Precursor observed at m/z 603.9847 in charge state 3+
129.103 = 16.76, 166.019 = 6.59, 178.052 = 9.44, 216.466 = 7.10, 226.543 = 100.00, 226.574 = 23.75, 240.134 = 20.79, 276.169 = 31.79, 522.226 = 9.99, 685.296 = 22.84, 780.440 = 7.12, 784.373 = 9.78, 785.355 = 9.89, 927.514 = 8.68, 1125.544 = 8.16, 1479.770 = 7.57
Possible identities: {"GTVLGEKIEVVYMDTR": "90%"}
Calculated monoisotopic mass: 1808.9342 Da
Matched intensity: 37%
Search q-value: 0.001
Source protein: Branched-chain amino acid ABC transporter substrate-binding protein (CBS1_05025, A0ABX5QS27)
Annotation: 276.169 -> y2 +TR | 522.226 -> y4 +MD | 685.296 -> y5 +Y | 784.373 -> y6 +V | 1125.544 -> y9 +IEV | 927.514 -> b9 | 240.134 -> b3-18

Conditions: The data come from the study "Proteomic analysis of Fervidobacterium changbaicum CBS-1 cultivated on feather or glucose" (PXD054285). Species: Fervidobacterium changbaicum. Experimental condition: strain: CBS-1; genome: CP026721. enzyme=trypsin. Instrument of acquisition: Orbitrap Exploris 480.